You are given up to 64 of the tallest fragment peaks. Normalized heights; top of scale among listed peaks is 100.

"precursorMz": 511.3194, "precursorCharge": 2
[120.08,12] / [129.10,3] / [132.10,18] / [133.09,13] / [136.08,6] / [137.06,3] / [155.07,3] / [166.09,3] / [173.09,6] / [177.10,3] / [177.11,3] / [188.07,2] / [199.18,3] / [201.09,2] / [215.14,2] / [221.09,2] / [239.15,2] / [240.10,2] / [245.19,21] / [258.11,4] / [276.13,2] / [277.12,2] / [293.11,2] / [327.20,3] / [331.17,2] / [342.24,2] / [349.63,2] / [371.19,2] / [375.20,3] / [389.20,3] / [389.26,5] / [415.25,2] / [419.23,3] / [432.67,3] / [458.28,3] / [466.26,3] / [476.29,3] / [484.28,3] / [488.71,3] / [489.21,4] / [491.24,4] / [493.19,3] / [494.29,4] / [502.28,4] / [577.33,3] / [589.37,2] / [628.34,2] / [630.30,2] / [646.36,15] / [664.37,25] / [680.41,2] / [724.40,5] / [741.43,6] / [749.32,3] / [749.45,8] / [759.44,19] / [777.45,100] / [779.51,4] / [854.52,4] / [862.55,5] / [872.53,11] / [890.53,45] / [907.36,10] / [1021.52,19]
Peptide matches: {"KFISTSLLL": 0.99}
Mods: none
Molecular formula: C49H84N10O13
Theoretical neutral mass: 1020.6219 Da
Error: +2.3 ppm
Protein match: C-X-C motif chemokine 13 (CXCL13, O43927)
Location: 2-10
Peak identities:
120.08  imm. F
132.10  y1
245.19  y2
389.20  int ISTS
389.26  b3
415.25  int TSLL
458.28  b4-H2O
476.29  b4
577.33  b5
646.36  b6-H2O
664.37  b6
749.45  a7
759.44  b7-H2O
777.45  b7
862.55  a8
872.53  b8-H2O
890.53  b8

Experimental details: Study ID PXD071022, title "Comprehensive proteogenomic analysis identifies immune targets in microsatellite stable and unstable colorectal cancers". This sample is of Homo sapiens origin. Experimental condition: material: primary tumor tissue (sigmoid colon); clinical group: colon adenocarcinoma; extract: HLA class I peptides (W6/32 immunoprecipitation). Enzyme field: none; sample not digested. The measurements were made on Orbitrap Ascend.